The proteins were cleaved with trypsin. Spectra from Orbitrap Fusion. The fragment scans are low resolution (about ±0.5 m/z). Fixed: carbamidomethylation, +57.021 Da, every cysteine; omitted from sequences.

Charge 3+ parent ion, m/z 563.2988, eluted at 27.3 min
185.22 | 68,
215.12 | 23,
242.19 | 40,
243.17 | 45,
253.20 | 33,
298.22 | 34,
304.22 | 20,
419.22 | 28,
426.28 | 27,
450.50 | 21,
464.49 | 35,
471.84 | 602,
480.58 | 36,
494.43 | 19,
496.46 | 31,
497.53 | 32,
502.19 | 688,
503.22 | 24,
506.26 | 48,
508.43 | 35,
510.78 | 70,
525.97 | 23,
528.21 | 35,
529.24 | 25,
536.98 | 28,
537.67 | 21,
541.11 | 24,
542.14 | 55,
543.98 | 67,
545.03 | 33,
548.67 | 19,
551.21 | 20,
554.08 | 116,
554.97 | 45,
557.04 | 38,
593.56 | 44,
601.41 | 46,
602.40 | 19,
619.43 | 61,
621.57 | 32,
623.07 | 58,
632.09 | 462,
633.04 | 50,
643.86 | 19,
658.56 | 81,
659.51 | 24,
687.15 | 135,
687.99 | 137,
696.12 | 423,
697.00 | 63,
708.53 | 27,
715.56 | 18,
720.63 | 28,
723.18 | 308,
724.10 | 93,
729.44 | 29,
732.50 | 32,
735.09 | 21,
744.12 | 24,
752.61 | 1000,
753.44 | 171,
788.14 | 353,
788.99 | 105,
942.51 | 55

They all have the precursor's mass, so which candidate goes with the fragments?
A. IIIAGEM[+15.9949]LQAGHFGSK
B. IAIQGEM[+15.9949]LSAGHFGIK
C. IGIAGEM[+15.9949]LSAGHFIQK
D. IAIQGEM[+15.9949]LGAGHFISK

B, i.e. IAIQGEM[+15.9949]LSAGHFGIK.

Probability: 0.99
Interpreted peaks: 752.61 y14++ | 502.19 y14+++ | 632.09 y12++ | 696.12 y13++ | 788.14 y15++ | 658.56 y6+ | 185.22 b2+ | 601.41 y5+ | 298.22 b3+ | 729.44 y7+ | 426.28 b4+ | 659.51 y6+ isotope | 602.40 y5+ isotope